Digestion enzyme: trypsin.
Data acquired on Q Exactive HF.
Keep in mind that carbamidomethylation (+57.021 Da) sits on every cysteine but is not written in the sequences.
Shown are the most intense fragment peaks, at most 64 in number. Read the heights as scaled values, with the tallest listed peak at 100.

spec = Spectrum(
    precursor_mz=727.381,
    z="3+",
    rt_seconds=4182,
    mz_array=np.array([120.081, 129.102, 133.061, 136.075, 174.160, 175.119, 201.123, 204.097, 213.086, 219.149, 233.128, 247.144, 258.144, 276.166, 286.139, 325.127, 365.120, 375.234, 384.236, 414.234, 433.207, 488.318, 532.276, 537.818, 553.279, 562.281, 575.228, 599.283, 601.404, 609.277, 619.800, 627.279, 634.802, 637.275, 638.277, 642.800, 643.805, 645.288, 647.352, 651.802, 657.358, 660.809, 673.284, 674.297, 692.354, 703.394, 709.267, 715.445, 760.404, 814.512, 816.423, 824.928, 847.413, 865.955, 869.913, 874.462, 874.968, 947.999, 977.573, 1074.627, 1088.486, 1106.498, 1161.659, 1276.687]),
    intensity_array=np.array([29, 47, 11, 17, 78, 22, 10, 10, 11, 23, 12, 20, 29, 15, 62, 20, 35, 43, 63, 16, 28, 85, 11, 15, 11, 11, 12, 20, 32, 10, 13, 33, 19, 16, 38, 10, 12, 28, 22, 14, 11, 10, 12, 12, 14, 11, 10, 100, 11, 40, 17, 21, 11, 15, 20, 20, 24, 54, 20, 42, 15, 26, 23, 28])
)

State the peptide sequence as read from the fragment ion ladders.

For precursor m/z 727.381 and charge 3+: neutral mass 2179.121 Da.

Start at 19.018 (water plus a proton) and follow the y series from the C-terminus:
y1 175.119: +156.101 = R
y2 276.166: +101.047 = T
y3 375.234: +99.068 = V
y4 488.318: +113.084 = L/I
y5 601.404: +113.086 = L/I
y6 715.445: +114.041 = N
y7 814.512: +99.067 = V
y8 977.573: +163.061 = Y
y9 1074.627: +97.054 = P
y10 1161.659: +87.032 = S
y11 1276.687: +115.028 = D
Beyond the last y ion, up to the whole peptide (MH+): 903.44 = an open gap

b series, read from the N-terminus, starting from a proton (1.007):
b 286.139: +285.132 = perhaps E + R, or V + W (order unknown)
b 433.207: +147.068 = F
b 532.276: +99.069 = V
b 1106.498: +574.222 = an open gap

Across the two ladders, b 532.276 to the complement of y 1276.687: 372.17 = perhaps W + W

What the steps support is <285.132>FV<372.17>DSPYVNLLVTR; they leave the rest open. Any L could be I.

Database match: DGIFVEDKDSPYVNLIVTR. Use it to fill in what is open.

285.132: DGI, 285.132 by calculation
372.17: EDK, 372.164 by calculation
The whole peptide comes to 2179.116 Da, against 2179.121 measured.

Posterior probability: 99%
Assigned peaks: Imm-F (120.08), Imm-Y (136.08), y1 (175.12), internal VT (201.12), internal FV-CO (219.15), internal FV (247.14), a3 (258.14), y2 (276.17), b3 (286.14), y3 (375.23), b4 (433.21), y4 (488.32), b5 (532.28), y9++ (537.82), y5 (601.40), y6 (715.45), y13++ (760.40), y7 (814.51), y14-NH3++ (816.42), y14++ (824.93), y15-NH3++ (865.96), y15++ (874.46), y15++ M+1 (874.97), y16++ (948.00), y8 (977.57), y9 (1074.63), b10-H2O (1088.49), b10 (1106.50), y10 (1161.66), y11 (1276.69)